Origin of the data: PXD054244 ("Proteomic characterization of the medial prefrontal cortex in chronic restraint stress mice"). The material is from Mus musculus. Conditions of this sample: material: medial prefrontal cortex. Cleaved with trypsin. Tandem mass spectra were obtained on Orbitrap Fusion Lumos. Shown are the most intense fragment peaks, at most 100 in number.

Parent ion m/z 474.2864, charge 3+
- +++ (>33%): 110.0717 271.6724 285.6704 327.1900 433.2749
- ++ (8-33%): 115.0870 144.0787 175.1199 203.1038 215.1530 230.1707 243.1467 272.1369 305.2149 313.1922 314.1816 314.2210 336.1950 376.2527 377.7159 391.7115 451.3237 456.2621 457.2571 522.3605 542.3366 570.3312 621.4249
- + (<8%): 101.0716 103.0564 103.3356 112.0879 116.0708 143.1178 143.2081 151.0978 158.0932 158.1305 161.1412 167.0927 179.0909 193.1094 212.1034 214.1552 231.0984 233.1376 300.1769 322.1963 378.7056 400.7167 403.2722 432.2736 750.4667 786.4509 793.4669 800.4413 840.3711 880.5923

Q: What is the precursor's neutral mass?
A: 1419.837 Da = 3 × (m/z − 1.00728).

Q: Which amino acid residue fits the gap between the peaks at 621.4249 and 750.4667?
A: With a residue mass of 129.0426, glutamate (E) matches the gap of 129.0418.

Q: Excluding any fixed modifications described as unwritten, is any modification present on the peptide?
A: Yes. To report: a TMTpro tag on the N-terminus and a TMTpro tag on K8.

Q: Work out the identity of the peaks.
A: Imm-H (110.0717) | b2 (433.2749) | b3^2 (285.6704) | b4-H2O^2 (327.1900) | y2 (522.3605) | b4^2 (336.1950) | y1 (451.3237) | b1 (376.2527) | b5-H2O^2 (391.7115) | cleaved tag (305.2149) | a3 (542.3366) | y3 (621.4249) | TE-CO internal (203.1038) | b3 (570.3312) | b5^2 (400.7167) | TE internal (231.0984) | y4 (750.4667)

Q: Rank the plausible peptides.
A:
1) [+304.2071]-AGHTEVAK[+304.2071], 99%

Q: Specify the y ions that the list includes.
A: y1, y2, y3 and y4.